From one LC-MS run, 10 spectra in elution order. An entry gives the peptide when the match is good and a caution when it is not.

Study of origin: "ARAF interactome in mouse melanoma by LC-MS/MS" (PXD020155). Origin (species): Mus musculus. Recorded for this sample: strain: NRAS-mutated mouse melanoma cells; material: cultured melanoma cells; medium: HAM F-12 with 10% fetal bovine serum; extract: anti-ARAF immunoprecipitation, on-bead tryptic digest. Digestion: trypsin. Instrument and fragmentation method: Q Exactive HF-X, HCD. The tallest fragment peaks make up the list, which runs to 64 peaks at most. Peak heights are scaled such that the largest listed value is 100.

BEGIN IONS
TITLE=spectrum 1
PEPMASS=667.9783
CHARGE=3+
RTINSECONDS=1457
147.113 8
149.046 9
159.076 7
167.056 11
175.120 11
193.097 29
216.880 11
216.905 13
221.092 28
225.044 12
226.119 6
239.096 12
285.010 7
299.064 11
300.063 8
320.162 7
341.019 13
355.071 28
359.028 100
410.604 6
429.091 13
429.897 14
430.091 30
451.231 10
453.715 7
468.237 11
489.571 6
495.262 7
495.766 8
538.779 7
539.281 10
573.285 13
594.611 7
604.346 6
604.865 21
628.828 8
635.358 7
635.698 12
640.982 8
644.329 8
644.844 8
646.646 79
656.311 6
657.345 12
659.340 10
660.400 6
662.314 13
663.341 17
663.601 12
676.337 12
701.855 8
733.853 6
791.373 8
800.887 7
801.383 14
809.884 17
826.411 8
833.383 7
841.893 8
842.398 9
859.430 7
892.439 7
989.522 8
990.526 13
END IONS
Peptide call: GYVTDDGQGMGR[Methyl]GSRP[Oxidation]YR - 20%; else GYVTDDGQGM[Oxidation]GR[Methyl]GSRPYR - 10%; else GYVTDDGQGM[Oxidation]GRGSR[Methyl]PYR - 10%
Ion assignments (top candidate): 193.097 a2, 221.092 b2, 676.337 y12^2, 175.120 y1, 451.231 y3, 842.398 y15^2 M+1, 841.893 y15^2, 791.373 y14^2, 833.383 y15-NH3^2, 320.162 b3, 226.119 y3^2, 733.853 y13^2

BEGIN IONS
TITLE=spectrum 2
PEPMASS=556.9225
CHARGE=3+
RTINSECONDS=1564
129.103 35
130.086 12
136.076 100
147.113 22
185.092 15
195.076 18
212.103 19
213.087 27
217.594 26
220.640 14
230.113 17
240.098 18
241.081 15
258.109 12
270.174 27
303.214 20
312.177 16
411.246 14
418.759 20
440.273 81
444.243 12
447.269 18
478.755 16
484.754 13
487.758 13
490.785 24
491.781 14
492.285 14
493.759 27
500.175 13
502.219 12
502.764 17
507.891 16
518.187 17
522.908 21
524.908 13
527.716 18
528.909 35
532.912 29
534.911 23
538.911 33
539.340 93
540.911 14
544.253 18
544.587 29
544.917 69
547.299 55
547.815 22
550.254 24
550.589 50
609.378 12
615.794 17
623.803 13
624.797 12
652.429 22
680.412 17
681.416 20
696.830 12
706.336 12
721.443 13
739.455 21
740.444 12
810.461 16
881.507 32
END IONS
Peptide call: QEYDESGPSIVHRK with an aluminium ion in place of three protons (+23.958 Da); the site is not settled - 90%
Ion assignments: 136.076 immonium Y, 539.340 y4, 440.273 y3, 129.103 y1-H2O, 270.174 y4^2, 490.785 y9^2, 147.113 y1, 652.429 y5, 739.455 y6, 418.759 y7^2, 303.214 y2, 240.098 b2-H2O, 447.269 y8^2, 230.113 a2, 615.794 y11-H2O^2, 241.081 b2-NH3, 220.640 y3^2, 721.443 y6-H2O, 706.336 y12^2, 624.797 y11^2, 258.109 b2, 130.086 y1-NH3

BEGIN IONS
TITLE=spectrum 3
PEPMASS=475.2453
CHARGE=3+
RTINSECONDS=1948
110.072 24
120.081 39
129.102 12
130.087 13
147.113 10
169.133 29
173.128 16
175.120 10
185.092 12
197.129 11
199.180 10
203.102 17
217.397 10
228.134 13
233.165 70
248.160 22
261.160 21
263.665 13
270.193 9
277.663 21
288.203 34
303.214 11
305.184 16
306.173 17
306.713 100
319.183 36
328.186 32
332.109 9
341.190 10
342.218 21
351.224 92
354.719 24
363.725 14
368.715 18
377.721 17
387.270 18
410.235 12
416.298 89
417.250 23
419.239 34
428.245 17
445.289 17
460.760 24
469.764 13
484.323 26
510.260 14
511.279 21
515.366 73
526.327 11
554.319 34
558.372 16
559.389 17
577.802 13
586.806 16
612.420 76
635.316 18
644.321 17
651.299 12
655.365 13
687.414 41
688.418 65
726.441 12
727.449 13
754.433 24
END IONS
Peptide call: no confident match

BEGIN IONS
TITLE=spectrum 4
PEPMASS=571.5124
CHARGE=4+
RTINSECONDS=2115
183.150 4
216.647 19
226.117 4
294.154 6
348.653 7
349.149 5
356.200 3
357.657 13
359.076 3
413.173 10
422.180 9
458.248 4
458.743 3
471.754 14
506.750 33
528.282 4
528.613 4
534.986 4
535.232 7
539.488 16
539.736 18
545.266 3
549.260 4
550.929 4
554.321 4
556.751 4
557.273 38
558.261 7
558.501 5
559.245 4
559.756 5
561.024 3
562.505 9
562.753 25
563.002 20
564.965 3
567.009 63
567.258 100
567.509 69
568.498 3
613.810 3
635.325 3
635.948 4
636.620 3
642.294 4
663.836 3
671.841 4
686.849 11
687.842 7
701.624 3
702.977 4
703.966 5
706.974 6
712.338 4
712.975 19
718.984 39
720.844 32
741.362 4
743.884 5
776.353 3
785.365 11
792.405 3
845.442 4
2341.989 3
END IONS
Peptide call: unknown

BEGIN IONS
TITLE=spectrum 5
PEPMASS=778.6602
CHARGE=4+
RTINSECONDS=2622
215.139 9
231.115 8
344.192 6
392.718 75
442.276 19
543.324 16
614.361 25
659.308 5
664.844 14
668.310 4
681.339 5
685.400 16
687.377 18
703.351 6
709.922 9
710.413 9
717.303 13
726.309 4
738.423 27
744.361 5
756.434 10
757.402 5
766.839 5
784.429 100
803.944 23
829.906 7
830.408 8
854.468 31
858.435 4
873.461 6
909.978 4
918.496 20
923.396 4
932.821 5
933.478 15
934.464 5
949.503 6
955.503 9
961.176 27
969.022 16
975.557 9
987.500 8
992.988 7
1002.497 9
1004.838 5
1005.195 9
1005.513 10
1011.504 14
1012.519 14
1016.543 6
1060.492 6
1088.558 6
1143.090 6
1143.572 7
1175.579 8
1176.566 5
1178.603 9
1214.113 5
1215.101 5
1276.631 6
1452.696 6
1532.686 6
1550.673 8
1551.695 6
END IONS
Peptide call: VMSTQRVANTSTQTMGPR[Dimethyl]PAAAAAAATPAVR - 80%
Ion assignments: 854.468 y18^2, 738.423 y16^2, 961.176 y29^3, 614.361 y6, 803.944 y17^2, 918.496 y19^2, 442.276 y4, 685.400 y7, 543.324 y5, 969.022 y20^2, 756.434 y8, 709.922 y15^2, 1178.603 b23^2, 987.500 b9, 231.115 b2, 1175.579 b11, 1276.631 b12, 873.461 b8, 1088.558 b10, 1143.090 b22^2, 703.351 b6, 1214.113 b24^2, 744.361 b14-H2O^2, 909.978 y19-NH3^2

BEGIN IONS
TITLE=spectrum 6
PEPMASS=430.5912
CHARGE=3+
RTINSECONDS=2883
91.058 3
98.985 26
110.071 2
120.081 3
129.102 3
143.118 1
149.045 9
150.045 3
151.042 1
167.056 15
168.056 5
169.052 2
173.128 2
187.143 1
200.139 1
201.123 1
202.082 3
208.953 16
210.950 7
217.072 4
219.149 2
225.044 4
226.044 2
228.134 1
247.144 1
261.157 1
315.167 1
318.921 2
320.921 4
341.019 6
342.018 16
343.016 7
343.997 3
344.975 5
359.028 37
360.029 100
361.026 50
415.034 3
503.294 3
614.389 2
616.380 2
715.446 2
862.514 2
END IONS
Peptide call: LSNIFVIGKGNK - 90%
Molecular formula: C59H100N16O16
Mass error: +1.1 ppm
Ion assignments: 120.081 immonium F, 129.102 y1-H2O, 503.294 y5, 173.128 a2, 862.514 y8, 616.380 y6, 715.446 y7, 261.157 y2, 315.167 b3, 201.123 b2

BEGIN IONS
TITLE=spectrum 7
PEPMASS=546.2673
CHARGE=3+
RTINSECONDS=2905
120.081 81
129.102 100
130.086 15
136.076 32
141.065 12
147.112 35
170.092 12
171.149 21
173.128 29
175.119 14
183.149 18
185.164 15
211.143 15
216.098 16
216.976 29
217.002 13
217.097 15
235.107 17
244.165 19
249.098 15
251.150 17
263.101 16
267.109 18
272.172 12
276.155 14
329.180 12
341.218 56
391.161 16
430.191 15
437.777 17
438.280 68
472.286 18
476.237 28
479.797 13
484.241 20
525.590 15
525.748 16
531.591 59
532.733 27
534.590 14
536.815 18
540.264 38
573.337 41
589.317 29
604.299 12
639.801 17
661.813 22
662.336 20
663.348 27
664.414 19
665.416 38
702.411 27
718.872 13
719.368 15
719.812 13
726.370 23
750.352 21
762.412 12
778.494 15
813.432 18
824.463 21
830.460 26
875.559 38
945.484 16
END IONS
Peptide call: GEKDIPGLTDTTVPR with a calcium ion in place of two protons (+37.947 Da) (unlocalised) - 40%
Ion assignments: 573.337 y5, 540.264 p-H2O^3, 532.733 b10^2, 661.813 y12^2, 484.241 y13^3, 472.286 y4, 430.191 b4, 175.119 y1, 272.172 y2, 604.299 y11^2

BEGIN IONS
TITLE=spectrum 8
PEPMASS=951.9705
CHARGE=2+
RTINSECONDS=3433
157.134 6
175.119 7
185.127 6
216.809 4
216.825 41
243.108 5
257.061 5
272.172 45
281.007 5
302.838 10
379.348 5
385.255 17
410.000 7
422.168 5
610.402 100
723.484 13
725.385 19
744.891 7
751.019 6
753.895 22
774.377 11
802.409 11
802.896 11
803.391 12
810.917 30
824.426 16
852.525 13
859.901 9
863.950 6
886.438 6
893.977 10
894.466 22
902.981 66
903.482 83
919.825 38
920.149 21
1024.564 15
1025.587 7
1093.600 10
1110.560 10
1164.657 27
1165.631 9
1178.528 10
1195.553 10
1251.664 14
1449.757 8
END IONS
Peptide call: AINGPTSAS[Phospho]GDEIPKLPR - 85%; else AINGPTS[Phospho]ASGDEIPKLPR - 15%
Molecular formula: C78H132N23O30P
Mass error: +0.9 ppm
Ion assignments (top candidate): 610.402 y5, 903.482 p-H3PO4^2 M+1, 902.981 p-H3PO4^2, 272.172 y2, 810.917 y16-H3PO4^2, 753.895 y15-H3PO4^2, 725.385 y14-H3PO4^2, 385.255 y3, 1024.564 y9, 1251.664 y12-H3PO4, 852.525 y7, 723.484 y6, 803.391 y15^2 M+1, 774.377 y14^2, 802.896 y15^2, 1093.600 y10-H3PO4, 1195.553 b13-H3PO4, 859.901 y16^2, 1449.757 y14-H3PO4, 175.119 y1, 185.127 b2, 157.134 a2

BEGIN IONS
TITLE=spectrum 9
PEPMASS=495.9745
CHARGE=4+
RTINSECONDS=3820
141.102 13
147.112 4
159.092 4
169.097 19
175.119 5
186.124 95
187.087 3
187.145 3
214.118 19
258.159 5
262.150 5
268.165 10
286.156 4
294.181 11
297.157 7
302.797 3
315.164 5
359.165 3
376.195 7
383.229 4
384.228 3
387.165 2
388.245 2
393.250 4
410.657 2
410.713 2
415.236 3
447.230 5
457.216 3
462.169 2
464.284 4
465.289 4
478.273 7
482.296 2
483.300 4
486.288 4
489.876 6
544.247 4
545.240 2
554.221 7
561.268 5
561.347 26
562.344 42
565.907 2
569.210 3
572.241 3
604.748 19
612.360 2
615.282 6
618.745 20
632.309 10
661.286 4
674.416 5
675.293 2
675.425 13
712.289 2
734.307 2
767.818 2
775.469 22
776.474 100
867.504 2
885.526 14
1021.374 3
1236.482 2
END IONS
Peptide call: VWLDPNETNEIANANSR + a calcium ion in place of two protons (+37.947 Da) (site open) - 40%
Ion assignments: 632.309 y6, 376.195 y3, 615.282 y6-NH3, 447.230 y4, 561.268 y5, 258.159 a2, 175.119 y1, 262.150 y2, 286.156 b2, 159.092 immonium W, 544.247 y5-NH3, 359.165 y3-NH3, 1236.482 b10, 734.307 y13^2

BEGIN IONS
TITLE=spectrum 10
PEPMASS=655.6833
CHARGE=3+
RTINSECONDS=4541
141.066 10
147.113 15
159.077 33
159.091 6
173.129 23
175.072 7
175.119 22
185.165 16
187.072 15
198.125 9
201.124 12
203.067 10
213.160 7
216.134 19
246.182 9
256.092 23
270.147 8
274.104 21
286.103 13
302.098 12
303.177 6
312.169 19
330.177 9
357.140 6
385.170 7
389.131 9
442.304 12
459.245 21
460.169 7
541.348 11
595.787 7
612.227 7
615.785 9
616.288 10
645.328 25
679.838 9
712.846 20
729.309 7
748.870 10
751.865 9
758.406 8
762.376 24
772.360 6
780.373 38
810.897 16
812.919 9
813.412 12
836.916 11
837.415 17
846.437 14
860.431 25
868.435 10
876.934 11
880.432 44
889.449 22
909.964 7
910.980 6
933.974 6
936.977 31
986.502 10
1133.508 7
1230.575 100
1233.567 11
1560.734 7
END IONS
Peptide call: VLQSLGSEPIQYAVPVVK + a calcium ion in place of two protons (+37.947 Da) (site open) - 40%
Ion assignments: 173.129 y3^2, 712.846 y13^2, 185.165 a2, 147.113 y1, 442.304 y4, 876.934 y16^2, 868.435 y16-NH3^2, 246.182 y2, 812.919 y15^2, 213.160 b2